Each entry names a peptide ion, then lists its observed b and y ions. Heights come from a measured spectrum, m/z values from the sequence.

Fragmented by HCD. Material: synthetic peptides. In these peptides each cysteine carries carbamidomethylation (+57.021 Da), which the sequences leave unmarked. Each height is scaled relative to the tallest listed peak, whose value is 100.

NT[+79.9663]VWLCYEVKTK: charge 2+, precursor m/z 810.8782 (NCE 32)
'147.11','21' <y1>
'248.16','31' <y2>
'296.06','31' <b2>
'376.26','32' <y3>
'395.13','56' <b3>
'475.32','20' <y4>
'604.37','18' <y5>
'613.82','10' <y9^2>
'767.43','27' <y6>
'927.46','81' <y7>
'1040.54','73' <y8>
'1226.62','100' <y9>
'1325.69','11' <y10>

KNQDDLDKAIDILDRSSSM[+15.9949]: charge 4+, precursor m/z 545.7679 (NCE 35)
'166.05','100' <y1>
'243.15','3' <b2>
'253.09','11' <y2>
'340.12','1' <y3>
'371.20','2' <b3>
'406.18','5' <y7^2>
'479.24','5' <b8^2>
'486.23','6' <b4>
'514.75','21' <b9^2>
'571.30','16' <b10^2>
'583.25','6' <y5>
'601.26','13' <b5>
'614.32','5' <b16^3>
'628.81','51' <b11^2>
'643.33','5' <b17^3>
'676.35','5' <y12^2>
'685.35','12' <b12^2>
'698.28','36' <y6>
'714.34','5' <b6>
'811.36','13' <y7>
'829.37','12' <b7>
'957.46','4' <b8>
'1028.50','2' <b9>

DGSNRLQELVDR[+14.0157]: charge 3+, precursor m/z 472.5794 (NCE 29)
'173.06','30' <b2>
'189.13','46' <y1>
'260.09','3' <b3>
'265.62','8' <b5^2>
'304.16','38' <y2>
'386.19','8' <b7^2>
'403.23','100' <y3>
'450.71','3' <b8^2>
'516.31','66' <y4>
'521.80','11' <y8^2>
'530.23','20' <b5>
'578.83','60' <y9^2>
'622.34','89' <y10^2>
'643.32','20' <b6>
'645.36','76' <y5>
'650.85','26' <y11^2>
'771.37','11' <b7>
'773.42','12' <y6>
'900.42','20' <b8>

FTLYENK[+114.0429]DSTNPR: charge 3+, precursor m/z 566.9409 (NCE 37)
'175.12','15' <y1>
'249.12','27' <b2>
'272.17','56' <y2>
'386.21','22' <y3>
'466.23','11' <y7^2>
'487.26','30' <y4>
'523.25','5' <y8^2>
'574.29','94' <y5>
'669.31','4' <y10^2>
'689.32','100' <y6>
'931.46','23' <y7>
'1045.50','36' <y8>
'1174.54','29' <y9>
'1337.61','8' <y10>

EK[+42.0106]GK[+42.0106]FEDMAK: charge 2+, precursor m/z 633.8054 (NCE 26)
'147.11','11' <y1>
'218.15','11' <y2>
'300.16','14' <b2>
'349.19','11' <y3>
'455.72','3' <y7^2>
'464.22','21' <y4>
'484.23','5' <y8^2>
'527.28','2' <b4>
'569.28','11' <y9^2>
'593.26','29' <y5>
'674.35','1' <b5>
'740.33','81' <y6>
'910.43','11' <y7>
'918.42','2' <b7>
'967.46','100' <y8>
'1120.50','1' <b9>

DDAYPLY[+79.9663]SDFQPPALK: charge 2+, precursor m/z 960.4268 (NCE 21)
'260.20','1' <y2>
'302.10','15' <b3>
'465.16','8' <b4>
'525.34','17' <y5>
'653.40','2' <y6>
'675.30','1' <b6>
'728.35','100' <y12^2>
'809.88','15' <y13^2>
'915.49','1' <y8>
'918.33','3' <b7>
'1002.53','6' <y9>
'1245.56','3' <y10>
'1267.46','2' <b10>
'1358.64','1' <y11>
'1395.51','7' <b11>
'1455.69','22' <y12>

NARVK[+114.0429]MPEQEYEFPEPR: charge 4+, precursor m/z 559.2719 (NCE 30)
'175.12','7' <y1>
'249.64','36' <y4^2>
'272.17','43' <y2>
'323.17','8' <y5^2>
'342.19','5' <b3>
'401.21','7' <y3>
'441.26','6' <b4>
'498.27','100' <y4>
'584.80','9' <b9^2>
'645.34','19' <y5>
'649.32','29' <b10^2>
'683.39','5' <b5>
'730.85','17' <b11^2>
'774.38','12' <y6>
'795.37','21' <b12^2>
'814.44','12' <b6>
'937.44','3' <y7>
'1040.53','5' <b8>
'1168.59','2' <b9>
'1297.63','2' <b10>

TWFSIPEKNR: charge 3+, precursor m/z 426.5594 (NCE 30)
'175.12','10' <y1>
'288.13','11' <b2>
'322.18','40' <y5^2>
'378.72','10' <y6^2>
'417.26','10' <y3>
'422.24','3' <y7^2>
'495.77','31' <y8^2>
'546.30','7' <y4>
'588.81','3' <y9^2>
'643.35','100' <y5>
'756.44','7' <y6>
'843.47','12' <y7>

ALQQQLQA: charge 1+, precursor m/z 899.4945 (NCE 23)
'313.19','11' <b3>
'441.25','14' <b4>
'459.26','12' <y4>
'569.30','74' <b5>
'587.31','16' <y5>
'682.39','100' <b6>
'715.37','17' <y6>
'810.45','72' <b7>

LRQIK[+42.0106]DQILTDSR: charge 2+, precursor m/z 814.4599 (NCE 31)
'175.12','8' <y1>
'262.15','100' <y2>
'270.19','8' <b2>
'377.18','2' <y3>
'478.23','2' <y4>
'519.31','2' <b8^2>
'591.31','2' <y5>
'681.44','3' <b5>
'796.47','40' <b6>
'832.45','27' <y7>
'924.53','7' <b7>
'947.48','7' <y8>
'1037.61','7' <b8>
'1117.58','8' <y9>
'1150.69','6' <b9>
'1230.67','8' <y10>
'1358.73','8' <y11>
'1366.77','88' <b11>

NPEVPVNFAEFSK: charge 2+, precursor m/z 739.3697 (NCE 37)
'147.11','6' <y1>
'212.10','100' <b2>
'234.14','13' <y2>
'341.15','95' <b3>
'381.21','20' <y3>
'440.21','8' <b4>
'510.26','18' <y4>
'519.77','5' <y9^2>
'581.29','18' <y5>
'728.36','12' <y6>
'842.40','18' <y7>
'941.47','6' <y8>
'1038.53','46' <y9>
'1137.59','6' <y10>

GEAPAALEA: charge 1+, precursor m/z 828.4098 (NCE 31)
'187.07','19' <b2>
'219.10','10' <y2>
'258.11','40' <b3>
'332.18','10' <y3>
'355.16','19' <b4>
'403.22','8' <y4>
'426.20','46' <b5>
'497.24','77' <b6>
'571.31','100' <y6>
'610.32','65' <b7>
'642.35','17' <y7>
'739.36','24' <b8>

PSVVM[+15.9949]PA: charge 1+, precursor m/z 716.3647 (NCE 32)
'185.09','35' <b2>
'187.11','55' <y2>
'284.16','86' <b3>
'334.14','70' <y3>
'383.23','78' <b4>
'433.21','17' <y4>
'530.26','100' <b5>

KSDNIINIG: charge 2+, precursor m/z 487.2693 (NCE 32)
'189.12','20' <y2>
'279.65','2' <b5^2>
'303.17','2' <y3>
'331.16','3' <b3>
'336.19','5' <b6^2>
'445.20','17' <b4>
'449.75','2' <b8^2>
'558.29','100' <b5>
'643.38','10' <y6>
'671.37','36' <b6>
'785.42','63' <b7>